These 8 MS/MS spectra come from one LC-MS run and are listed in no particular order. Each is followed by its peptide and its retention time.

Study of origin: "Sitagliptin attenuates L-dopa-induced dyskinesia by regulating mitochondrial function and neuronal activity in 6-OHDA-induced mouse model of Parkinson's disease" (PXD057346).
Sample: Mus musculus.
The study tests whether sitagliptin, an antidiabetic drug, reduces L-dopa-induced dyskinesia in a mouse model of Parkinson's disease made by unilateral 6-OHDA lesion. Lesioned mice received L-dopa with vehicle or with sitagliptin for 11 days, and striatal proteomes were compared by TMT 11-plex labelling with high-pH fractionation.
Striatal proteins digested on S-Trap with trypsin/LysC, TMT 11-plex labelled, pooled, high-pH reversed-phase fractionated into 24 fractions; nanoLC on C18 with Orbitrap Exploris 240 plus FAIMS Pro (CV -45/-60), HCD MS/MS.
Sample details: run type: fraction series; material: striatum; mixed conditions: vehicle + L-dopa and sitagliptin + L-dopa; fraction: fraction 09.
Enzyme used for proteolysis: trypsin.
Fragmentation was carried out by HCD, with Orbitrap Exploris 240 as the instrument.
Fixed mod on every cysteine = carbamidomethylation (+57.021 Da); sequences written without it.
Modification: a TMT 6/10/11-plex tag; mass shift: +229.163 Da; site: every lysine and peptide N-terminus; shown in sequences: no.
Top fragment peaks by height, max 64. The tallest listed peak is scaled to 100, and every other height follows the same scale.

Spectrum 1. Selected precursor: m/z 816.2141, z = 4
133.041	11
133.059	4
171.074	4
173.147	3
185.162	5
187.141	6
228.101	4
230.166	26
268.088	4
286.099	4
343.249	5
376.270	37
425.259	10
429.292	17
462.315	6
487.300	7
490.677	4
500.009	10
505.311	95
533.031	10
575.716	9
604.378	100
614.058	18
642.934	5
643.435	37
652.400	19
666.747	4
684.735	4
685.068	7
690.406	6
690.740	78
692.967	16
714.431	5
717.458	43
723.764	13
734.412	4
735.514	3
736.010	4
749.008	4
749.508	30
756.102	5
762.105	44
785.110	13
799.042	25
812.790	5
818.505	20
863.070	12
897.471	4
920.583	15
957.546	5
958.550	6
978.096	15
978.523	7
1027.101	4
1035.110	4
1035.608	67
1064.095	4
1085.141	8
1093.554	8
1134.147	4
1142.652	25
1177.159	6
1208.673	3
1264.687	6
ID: ILKKDVIVQDDDVDCTLVEK - almost certain, 99%
Assigned peaks:
133.041	11	immonium C(cam)
133.059	4	?
171.074	4	?
173.147	3	?
185.162	5	?
187.141	6	?
228.101	4	?
230.166	26	cleaved tag
268.088	4	?
286.099	4	?
343.249	5	b1
376.270	37	y1
425.259	10	?
429.292	17	b5³⁺
462.315	6	b6³⁺
487.300	7	y2-H2O
490.677	4	?
500.009	10	b7³⁺
505.311	95	y2
533.031	10	b8³⁺
575.716	9	b9³⁺
604.378	100	y3
614.058	18	b10³⁺
642.934	5	?
643.435	37	b5²⁺
652.400	19	b11³⁺
666.747	4	?
684.735	4	?
685.068	7	?
690.406	6	?
690.740	78	b12³⁺
692.967	16	b6²⁺
714.431	5	?
717.458	43	y4
723.764	13	b13³⁺
734.412	4	?
735.514	3	?
736.010	4	?
749.008	4	?
749.508	30	b7²⁺
756.102	5	?
762.105	44	b14³⁺
785.110	13	?
799.042	25	b8²⁺
812.790	5	?
818.505	20	y5
863.070	12	b9²⁺
897.471	4	?
920.583	15	b10²⁺
957.546	5	?
958.550	6	?
978.096	15	b11²⁺
978.523	7	?
1027.101	4	b12-NH3²⁺
1035.110	4	?
1035.608	67	b12²⁺
1064.095	4	?
1085.141	8	b13²⁺
1093.554	8	y7
1134.147	4	b14-NH3²⁺
1142.652	25	b14²⁺
1177.159	6	?
1208.673	3	?
1264.687	6	b16-NH3²⁺
tR = 75.4 min

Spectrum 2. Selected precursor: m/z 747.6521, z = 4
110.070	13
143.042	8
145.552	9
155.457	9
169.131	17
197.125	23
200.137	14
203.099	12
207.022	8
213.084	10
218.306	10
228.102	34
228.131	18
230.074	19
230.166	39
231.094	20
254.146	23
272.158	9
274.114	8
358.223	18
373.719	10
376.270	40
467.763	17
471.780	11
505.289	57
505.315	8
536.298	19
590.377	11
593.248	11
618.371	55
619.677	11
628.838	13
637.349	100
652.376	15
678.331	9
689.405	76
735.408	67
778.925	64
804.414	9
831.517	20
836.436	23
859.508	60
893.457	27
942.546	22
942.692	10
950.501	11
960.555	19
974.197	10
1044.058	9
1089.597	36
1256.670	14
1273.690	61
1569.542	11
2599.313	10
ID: QFIAGLTELNDSPVPLELERCK - almost certain, 99%
Assigned peaks:
110.070	13	?
143.042	8	?
145.552	9	?
155.457	9	?
169.131	17	int(PV-CO)
197.125	23	int(PV)
200.137	14	int(LN-CO)
203.099	12	int(TE-CO)
207.022	8	?
213.084	10	int(TE-H2O)
218.306	10	?
228.102	34	?
228.131	18	int(LN)
230.074	19	int(ND)
230.166	39	cleaved tag
231.094	20	int(TE)
254.146	23	int(GLT-H2O)
272.158	9	int(GLT)
274.114	8	?
358.223	18	b1
373.719	10	?
376.270	40	y1
467.763	17	y5²⁺
471.780	11	?
505.289	57	b2
505.315	8	?
536.298	19	y2
590.377	11	a3
593.248	11	?
618.371	55	b3
619.677	11	?
628.838	13	y8-NH3²⁺
637.349	100	y8²⁺
652.376	15	?
678.331	9	?
689.405	76	b4
735.408	67	y10²⁺
778.925	64	y11²⁺
804.414	9	y4-NH3
831.517	20	a6
836.436	23	y12²⁺
859.508	60	b6
893.457	27	y13²⁺
942.546	22	b7-H2O
942.692	10	?
950.501	11	?
960.555	19	b7
974.197	10	?
1044.058	9	?
1089.597	36	b8
1256.670	14	y8-NH3
1273.690	61	y8
1569.542	11	?
2599.313	10	?
tR = 98.6 min

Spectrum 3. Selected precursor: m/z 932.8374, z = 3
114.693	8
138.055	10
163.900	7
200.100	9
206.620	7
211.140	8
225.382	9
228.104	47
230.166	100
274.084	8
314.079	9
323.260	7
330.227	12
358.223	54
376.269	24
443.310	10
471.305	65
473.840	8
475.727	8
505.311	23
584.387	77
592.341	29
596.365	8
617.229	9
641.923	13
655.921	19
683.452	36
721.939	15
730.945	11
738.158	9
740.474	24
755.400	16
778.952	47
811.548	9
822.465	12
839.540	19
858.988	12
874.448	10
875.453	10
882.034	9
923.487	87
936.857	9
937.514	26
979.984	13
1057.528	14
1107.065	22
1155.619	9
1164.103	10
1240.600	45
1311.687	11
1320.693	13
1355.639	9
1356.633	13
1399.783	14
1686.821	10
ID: QLIVGVNKMDSTEPAYSEK - almost certain, 99%
Assigned peaks:
114.693	8	?
138.055	10	?
163.900	7	?
200.100	9	?
206.620	7	?
211.140	8	?
225.382	9	?
228.104	47	?
230.166	100	cleaved tag
274.084	8	?
314.079	9	?
323.260	7	?
330.227	12	a1
358.223	54	b1
376.269	24	y1
443.310	10	a2
471.305	65	b2
473.840	8	?
475.727	8	?
505.311	23	y2
584.387	77	b3
592.341	29	y3
596.365	8	?
617.229	9	?
641.923	13	?
655.921	19	b8²⁺
683.452	36	b4
721.939	15	?
730.945	11	?
738.158	9	?
740.474	24	b5
755.400	16	y4
778.952	47	b10²⁺
811.548	9	a6
822.465	12	b11²⁺
839.540	19	b6
858.988	12	?
874.448	10	?
875.453	10	?
882.034	9	?
923.487	87	y6
936.857	9	?
937.514	26	b13²⁺
979.984	13	?
1057.528	14	y15²⁺
1107.065	22	y16²⁺
1155.619	9	?
1164.103	10	?
1240.600	45	y9
1311.687	11	?
1320.693	13	?
1355.639	9	y10
1356.633	13	y10 13C
1399.783	14	?
1686.821	10	?
tR = 68.0 min

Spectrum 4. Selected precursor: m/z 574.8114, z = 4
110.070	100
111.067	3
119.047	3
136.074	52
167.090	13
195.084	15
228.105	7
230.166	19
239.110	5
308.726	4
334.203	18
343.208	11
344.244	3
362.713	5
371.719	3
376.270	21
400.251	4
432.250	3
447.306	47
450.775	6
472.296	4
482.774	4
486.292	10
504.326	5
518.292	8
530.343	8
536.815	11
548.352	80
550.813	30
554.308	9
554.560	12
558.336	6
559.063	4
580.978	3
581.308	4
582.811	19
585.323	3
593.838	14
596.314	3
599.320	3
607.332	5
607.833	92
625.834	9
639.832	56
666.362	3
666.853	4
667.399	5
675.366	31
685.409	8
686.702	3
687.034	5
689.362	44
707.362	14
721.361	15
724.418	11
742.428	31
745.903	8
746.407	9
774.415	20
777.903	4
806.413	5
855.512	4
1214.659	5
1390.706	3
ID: M(+15.99)KETAENYLGHTAK - almost certain, 99%
Assigned peaks:
110.070	100	immonium H
111.067	3	?
119.047	3	?
136.074	52	immonium Y
167.090	13	int(GH-CO)
195.084	15	int(GH)
228.105	7	?
230.166	19	cleaved tag
239.110	5	int(HT)
308.726	4	?
334.203	18	y4-H2O²⁺
343.208	11	y4²⁺
344.244	3	?
362.713	5	y5-H2O²⁺
371.719	3	y5²⁺
376.270	21	y1
400.251	4	?
432.250	3	b3²⁺
447.306	47	y2
450.775	6	?
472.296	4	?
482.774	4	b4²⁺
486.292	10	?
504.326	5	?
518.292	8	b5²⁺
530.343	8	y3-H2O
536.815	11	?
548.352	80	y3
550.813	30	?
554.308	9	?
554.560	12	?
558.336	6	?
559.063	4	?
580.978	3	?
581.308	4	?
582.811	19	b6²⁺
585.323	3	?
593.838	14	?
596.314	3	?
599.320	3	?
607.332	5	?
607.833	92	?
625.834	9	?
639.832	56	b7²⁺
666.362	3	?
666.853	4	y10²⁺
667.399	5	y4-H2O
675.366	31	?
685.409	8	y4
686.702	3	?
687.034	5	?
689.362	44	?
707.362	14	?
721.361	15	b8²⁺
724.418	11	y5-H2O
742.428	31	y5
745.903	8	?
746.407	9	?
774.415	20	?
777.903	4	b9²⁺
806.413	5	b10²⁺
855.512	4	y6
1214.659	5	b7-CH4SO
1390.706	3	?
tR = 40.5 min

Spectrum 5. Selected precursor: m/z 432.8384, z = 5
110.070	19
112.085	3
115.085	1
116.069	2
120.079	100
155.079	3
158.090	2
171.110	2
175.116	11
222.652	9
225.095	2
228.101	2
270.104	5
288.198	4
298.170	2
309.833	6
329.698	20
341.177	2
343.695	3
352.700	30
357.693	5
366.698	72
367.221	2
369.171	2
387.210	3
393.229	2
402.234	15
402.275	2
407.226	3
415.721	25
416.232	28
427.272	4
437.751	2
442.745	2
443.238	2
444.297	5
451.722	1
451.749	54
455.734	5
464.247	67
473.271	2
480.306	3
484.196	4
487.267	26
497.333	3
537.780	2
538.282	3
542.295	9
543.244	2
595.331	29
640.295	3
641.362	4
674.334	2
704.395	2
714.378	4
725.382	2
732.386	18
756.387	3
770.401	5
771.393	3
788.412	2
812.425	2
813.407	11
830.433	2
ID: HLDHVAALFPGDVDRLR - almost certain, 99%
Assigned peaks:
110.070	19	immonium H
112.085	3	immonium R-NH3
115.085	1	?
116.069	2	?
120.079	100	immonium F
155.079	3	int(PG)
158.090	2	y1-NH3
171.110	2	int(VA)
175.116	11	y1
222.652	9	y3²⁺
225.095	2	?
228.101	2	?
270.104	5	int(PGD)
288.198	4	y2
298.170	2	b3²⁺
309.833	6	y8³⁺
329.698	20	y5²⁺
341.177	2	?
343.695	3	?
352.700	30	?
357.693	5	b4-H2O²⁺
366.698	72	b4²⁺
367.221	2	b1
369.171	2	int(PGDV)
387.210	3	y6²⁺
393.229	2	?
402.234	15	?
402.275	2	?
407.226	3	b5-H2O²⁺
415.721	25	y7²⁺
416.232	28	b5²⁺
427.272	4	y3-NH3
437.751	2	?
442.745	2	b6-H2O²⁺
443.238	2	?
444.297	5	y3
451.722	1	?
451.749	54	b6²⁺
455.734	5	y8-NH3²⁺
464.247	67	y8²⁺
473.271	2	?
480.306	3	b2
484.196	4	int(PGDVD)
487.267	26	b7²⁺
497.333	3	?
537.780	2	y9²⁺
538.282	3	y9²⁺ 13C
542.295	9	y4-NH3
543.244	2	?
595.331	29	b3
640.295	3	int(PGDVDR)
641.362	4	y5-NH3
674.334	2	?
704.395	2	a4
714.378	4	b4-H2O
725.382	2	?
732.386	18	b4
756.387	3	y6-NH3
770.401	5	?
771.393	3	?
788.412	2	?
812.425	2	y7-H2O
813.407	11	y7-NH3
830.433	2	y7
tR = 59.8 min

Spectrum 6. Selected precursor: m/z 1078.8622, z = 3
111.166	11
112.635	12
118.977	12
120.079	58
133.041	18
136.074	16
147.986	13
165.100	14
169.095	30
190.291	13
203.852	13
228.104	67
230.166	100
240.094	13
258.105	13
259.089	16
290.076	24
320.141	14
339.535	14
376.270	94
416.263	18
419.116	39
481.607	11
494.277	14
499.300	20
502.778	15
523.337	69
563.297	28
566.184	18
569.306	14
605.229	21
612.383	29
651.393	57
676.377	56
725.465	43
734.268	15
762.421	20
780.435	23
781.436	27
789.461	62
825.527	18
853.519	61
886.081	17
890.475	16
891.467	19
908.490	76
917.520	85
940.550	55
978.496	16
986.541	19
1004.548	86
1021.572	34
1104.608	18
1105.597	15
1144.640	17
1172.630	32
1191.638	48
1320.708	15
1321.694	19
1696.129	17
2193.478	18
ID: VSM(+15.99)ILQSPAFCEELESM(+15.99)IQEQFK - almost certain, 99%
Assigned peaks:
111.166	11	?
112.635	12	?
118.977	12	?
120.079	58	immonium F
133.041	18	immonium C(cam)
136.074	16	?
147.986	13	?
165.100	14	?
169.095	30	int(PA)
190.291	13	?
203.852	13	?
228.104	67	?
230.166	100	cleaved tag
240.094	13	int(QE-H2O)
258.105	13	int(QE)
259.089	16	int(EE)
290.076	24	int(CE)
320.141	14	?
339.535	14	?
376.270	94	y1
416.263	18	b2
419.116	39	int(CEE)
481.607	11	?
494.277	14	?
499.300	20	b3-CH4SO
502.778	15	y6-NH3²⁺
523.337	69	y2
563.297	28	b3
566.184	18	int(FCEE)
569.306	14	?
605.229	21	int(PAFCE)
612.383	29	b4-CH4SO
651.393	57	y3
676.377	56	b4
725.465	43	b5-CH4SO
734.268	15	int(PAFCEE)
762.421	20	y4-H2O
780.435	23	y4
781.436	27	?
789.461	62	b5
825.527	18	?
853.519	61	b6-CH4SO
886.081	17	?
890.475	16	y5-H2O
891.467	19	y5-NH3
908.490	76	y5
917.520	85	b6
940.550	55	b7-CH4SO
978.496	16	?
986.541	19	b7-H2O
1004.548	86	b7
1021.572	34	y6
1104.608	18	y7-CH4SO
1105.597	15	?
1144.640	17	a9
1172.630	32	b9
1191.638	48	y8-CH4SO
1320.708	15	?
1321.694	19	?
1696.129	17	?
2193.478	18	?
tR = 113.5 min

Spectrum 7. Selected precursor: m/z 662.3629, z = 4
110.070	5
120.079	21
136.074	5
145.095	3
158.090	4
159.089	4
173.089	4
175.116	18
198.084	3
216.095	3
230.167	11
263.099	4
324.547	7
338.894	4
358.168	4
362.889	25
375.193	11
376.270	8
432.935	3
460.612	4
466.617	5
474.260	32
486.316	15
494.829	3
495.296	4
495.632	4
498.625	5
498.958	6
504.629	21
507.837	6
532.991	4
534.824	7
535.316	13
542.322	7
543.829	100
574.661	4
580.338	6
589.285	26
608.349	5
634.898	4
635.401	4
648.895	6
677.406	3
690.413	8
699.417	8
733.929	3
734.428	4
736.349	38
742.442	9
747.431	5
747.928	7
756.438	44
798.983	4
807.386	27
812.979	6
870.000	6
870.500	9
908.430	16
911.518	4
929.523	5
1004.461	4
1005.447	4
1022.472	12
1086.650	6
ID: LRKDDPLTNLNTAFDVAER - almost certain, 99%
Assigned peaks:
110.070	5	?
120.079	21	immonium F
136.074	5	?
145.095	3	int(TA-CO)
158.090	4	y1-NH3
159.089	4	?
173.089	4	int(TA)
175.116	18	y1
198.084	3	int(TN-H2O)
216.095	3	int(TN)
230.167	11	cleaved tag
263.099	4	int(FD)
324.547	7	b4³⁺
338.894	4	?
358.168	4	y3-NH3
362.889	25	b5³⁺
375.193	11	y3
376.270	8	?
432.935	3	b7³⁺
460.612	4	?
466.617	5	b8³⁺
474.260	32	y4
486.316	15	b4²⁺
494.829	3	?
495.296	4	?
495.632	4	?
498.625	5	?
498.958	6	?
504.629	21	b9³⁺
507.837	6	?
532.991	4	?
534.824	7	b5-H2O²⁺
535.316	13	b5-NH3²⁺
542.322	7	b10³⁺
543.829	100	b5²⁺
574.661	4	?
580.338	6	b11³⁺
589.285	26	y5
608.349	5	?
634.898	4	?
635.401	4	?
648.895	6	b7²⁺
677.406	3	?
690.413	8	b8-H2O²⁺
699.417	8	b8²⁺
733.929	3	?
734.428	4	?
736.349	38	y6
742.442	9	?
747.431	5	b9-H2O²⁺
747.928	7	b9-NH3²⁺
756.438	44	b9²⁺
798.983	4	?
807.386	27	y7
812.979	6	b10²⁺
870.000	6	b11²⁺
870.500	9	b11²⁺ 13C
908.430	16	y8
911.518	4	b12-H2O²⁺
929.523	5	?
1004.461	4	y9-H2O
1005.447	4	y9-NH3
1022.472	12	y9
1086.650	6	b5
tR = 72.3 min

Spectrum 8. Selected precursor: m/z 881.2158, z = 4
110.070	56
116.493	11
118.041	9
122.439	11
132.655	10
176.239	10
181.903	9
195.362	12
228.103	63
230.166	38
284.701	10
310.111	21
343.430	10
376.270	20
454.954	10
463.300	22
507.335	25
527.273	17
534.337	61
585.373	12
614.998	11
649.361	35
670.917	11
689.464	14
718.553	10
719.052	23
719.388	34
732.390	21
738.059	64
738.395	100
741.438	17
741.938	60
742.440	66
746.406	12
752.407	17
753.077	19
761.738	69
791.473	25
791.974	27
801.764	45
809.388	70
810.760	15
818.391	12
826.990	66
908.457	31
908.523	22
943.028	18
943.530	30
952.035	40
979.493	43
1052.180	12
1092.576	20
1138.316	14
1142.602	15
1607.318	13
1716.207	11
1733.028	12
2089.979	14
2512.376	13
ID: LLEAKGPVTDVAYSHDGAFLAVCDASK - almost certain, 99%
Assigned peaks:
110.070	56	immonium H
116.493	11	?
118.041	9	?
122.439	11	?
132.655	10	?
176.239	10	?
181.903	9	?
195.362	12	?
228.103	63	?
230.166	38	cleaved tag
284.701	10	?
310.111	21	int(HDG)
343.430	10	?
376.270	20	y1
454.954	10	?
463.300	22	y2
507.335	25	b5²⁺
527.273	17	?
534.337	61	y3
585.373	12	b3
614.998	11	?
649.361	35	y4
670.917	11	?
689.464	14	?
718.553	10	?
719.052	23	b16³⁺
719.388	34	b16³⁺ 13C
732.390	21	?
738.059	64	b17³⁺
738.395	100	b17³⁺ 13C
741.438	17	?
741.938	60	b10²⁺
742.440	66	b10²⁺ 13C
746.406	12	?
752.407	17	?
753.077	19	?
761.738	69	b18³⁺
791.473	25	b11²⁺
791.974	27	b11²⁺ 13C
801.764	45	?
809.388	70	y5
810.760	15	b19³⁺
818.391	12	?
826.990	66	b12²⁺
908.457	31	y6
908.523	22	b13²⁺
943.028	18	b14-H2O²⁺
943.530	30	b14-NH3²⁺
952.035	40	b14²⁺
979.493	43	y7
1052.180	12	?
1092.576	20	y8
1138.316	14	?
1142.602	15	?
1607.318	13	?
1716.207	11	?
1733.028	12	?
2089.979	14	?
2512.376	13	?
tR = 83.9 min